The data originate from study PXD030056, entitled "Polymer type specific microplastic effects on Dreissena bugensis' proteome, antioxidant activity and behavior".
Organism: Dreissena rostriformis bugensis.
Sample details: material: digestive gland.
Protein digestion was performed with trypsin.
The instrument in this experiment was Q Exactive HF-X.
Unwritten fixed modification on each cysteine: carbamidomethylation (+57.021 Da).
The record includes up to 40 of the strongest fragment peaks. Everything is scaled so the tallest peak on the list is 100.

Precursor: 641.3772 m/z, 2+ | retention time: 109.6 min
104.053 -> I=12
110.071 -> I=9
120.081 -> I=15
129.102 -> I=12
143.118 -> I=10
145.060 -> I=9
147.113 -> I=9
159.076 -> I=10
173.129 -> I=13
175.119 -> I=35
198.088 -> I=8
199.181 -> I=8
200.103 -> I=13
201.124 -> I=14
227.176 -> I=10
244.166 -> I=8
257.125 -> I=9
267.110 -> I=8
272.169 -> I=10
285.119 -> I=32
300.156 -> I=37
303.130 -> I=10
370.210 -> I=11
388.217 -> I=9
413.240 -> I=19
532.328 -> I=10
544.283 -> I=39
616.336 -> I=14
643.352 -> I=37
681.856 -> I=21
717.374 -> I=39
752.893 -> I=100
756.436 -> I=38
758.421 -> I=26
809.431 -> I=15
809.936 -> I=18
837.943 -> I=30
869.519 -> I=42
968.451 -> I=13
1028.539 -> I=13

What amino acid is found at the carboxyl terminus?
Residue: arginine (R).

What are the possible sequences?
ADLILLVGTNPR (high, 99%)

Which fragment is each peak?
159.08	a2+
175.12	y1+
272.17	y2+
300.16	b3+
370.21	y7-NH3++
413.24	b4+
544.28	y5+
643.35	y6+
756.44	y7+
869.52	y8+

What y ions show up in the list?
y1, y2, y5, y6, y7 and y8.

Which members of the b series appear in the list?
b3 and b4.